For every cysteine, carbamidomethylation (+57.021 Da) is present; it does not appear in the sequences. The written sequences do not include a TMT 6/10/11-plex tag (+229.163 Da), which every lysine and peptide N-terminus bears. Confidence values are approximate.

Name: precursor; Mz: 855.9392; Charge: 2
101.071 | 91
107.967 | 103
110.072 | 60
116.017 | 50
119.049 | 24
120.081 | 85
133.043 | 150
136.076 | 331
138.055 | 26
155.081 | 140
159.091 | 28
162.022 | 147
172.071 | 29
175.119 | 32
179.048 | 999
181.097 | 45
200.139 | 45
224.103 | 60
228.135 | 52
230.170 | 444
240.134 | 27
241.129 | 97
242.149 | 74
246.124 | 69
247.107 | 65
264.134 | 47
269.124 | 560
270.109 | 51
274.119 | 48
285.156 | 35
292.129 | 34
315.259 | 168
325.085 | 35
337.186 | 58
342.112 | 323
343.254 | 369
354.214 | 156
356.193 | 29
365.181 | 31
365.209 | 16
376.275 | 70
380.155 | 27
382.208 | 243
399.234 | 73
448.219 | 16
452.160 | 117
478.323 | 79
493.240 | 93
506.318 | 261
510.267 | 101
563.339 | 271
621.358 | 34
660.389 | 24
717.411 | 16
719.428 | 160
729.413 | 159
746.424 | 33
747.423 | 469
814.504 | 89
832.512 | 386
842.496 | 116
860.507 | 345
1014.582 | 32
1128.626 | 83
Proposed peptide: LYGPSLPGNLQYC 0.99
Calculated mass: 1709.8650 Da
Mass error: -0.7 ppm
Share of listed intensity explained: 79%
Backbone bonds with an ion: 10 of 12
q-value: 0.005
Protein's organism: Homo sapiens
Observed mass: 1709.864 Da
Specificity: one end was not made by the enzyme
Residues the ladder does not order: P7-G8, L10-Q11
Identified fragments: 179.05 -> y1, 342.11 -> y2, 343.25 -> b1, 506.32 -> b2, 563.34 -> b3, 660.39 -> b4, 747.42 -> b5, 860.51 -> b6, 1014.58 -> b8, 1128.63 -> b9, 452.16 -> y3-H2O, 729.41 -> b5-H2O, 842.50 -> b6-H2O, 315.26 -> a1, 478.32 -> a2, 719.43 -> a5, 832.51 -> a6, 155.08 -> GP internal, 172.07 -> GN internal, 200.14 -> NL-CO internal, 228.14 -> NL internal, 242.15 -> LQ internal, 264.13 -> QY-CO internal, 269.12 -> PGN internal, 285.16 -> GNL internal, 292.13 -> QY internal, 356.19 -> NLQ internal, 382.21 -> LPGN internal, 510.27 -> PGNLQ internal, 101.07 -> imm. Q, 133.04 -> imm. C(cam), 136.08 -> imm. Y, 230.17 -> intact tag

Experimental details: The sample was taken from Homo sapiens. The digestion used trypsin. Mass spectrometer: Q Exactive. Fragmentation method: HCD.